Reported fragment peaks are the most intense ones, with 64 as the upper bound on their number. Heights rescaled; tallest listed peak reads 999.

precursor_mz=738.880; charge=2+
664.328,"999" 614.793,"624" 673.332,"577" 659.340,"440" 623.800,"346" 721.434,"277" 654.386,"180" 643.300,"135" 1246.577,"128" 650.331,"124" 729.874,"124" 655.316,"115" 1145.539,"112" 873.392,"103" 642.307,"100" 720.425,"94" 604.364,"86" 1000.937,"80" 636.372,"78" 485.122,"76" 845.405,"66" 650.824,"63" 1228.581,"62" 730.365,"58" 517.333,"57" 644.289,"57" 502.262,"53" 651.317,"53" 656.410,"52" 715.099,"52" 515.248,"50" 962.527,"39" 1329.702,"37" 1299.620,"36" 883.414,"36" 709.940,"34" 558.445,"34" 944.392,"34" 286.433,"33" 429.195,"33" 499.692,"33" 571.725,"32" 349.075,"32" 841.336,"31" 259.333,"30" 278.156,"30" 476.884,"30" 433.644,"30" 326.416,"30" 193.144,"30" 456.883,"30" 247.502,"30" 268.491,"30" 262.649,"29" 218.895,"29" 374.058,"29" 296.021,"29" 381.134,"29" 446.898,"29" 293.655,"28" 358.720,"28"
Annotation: y5 = 517.33, y6 +S = 604.36, y9 +ETQ = 962.53, b5 = 515.25, b6 +E = 644.29, b8 +TQ = 873.39, b11 +SGK = 1145.54, b12 +T = 1246.58, b12++ = 623.80, b13++ +V = 673.33, b12-H2O = 1228.58, b12-H2O++ = 614.79, b13-H2O++ = 664.33, prec-H2O++ = 729.87, prec-NH3++ = 730.37
Possible sequences:
1) SNVDVETQSGKTVI (confidence 99%)
PTMs: none
Chemical formula: C61H105N17O25
Calculated monoisotopic mass: 1475.7468 Da
Intensity explained: 54%
Cleavages seen: 7 of 13
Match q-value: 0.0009
Organism: Homo sapiens
Precursor neutral mass: 1475.745 Da

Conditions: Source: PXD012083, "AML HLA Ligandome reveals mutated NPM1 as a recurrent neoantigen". Origin (species): Homo sapiens. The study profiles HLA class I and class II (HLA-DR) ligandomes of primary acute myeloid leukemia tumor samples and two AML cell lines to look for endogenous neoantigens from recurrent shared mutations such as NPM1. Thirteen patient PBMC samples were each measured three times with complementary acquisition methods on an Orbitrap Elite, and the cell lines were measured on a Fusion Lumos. Conditions of this sample: material: peripheral blood mononuclear cells; clinical group: acute myeloid leukemia; extract: HLA-bound peptides (immunoprecipitation). Data were acquired on peptides that had not been treated with a protease. Fragmented by CID.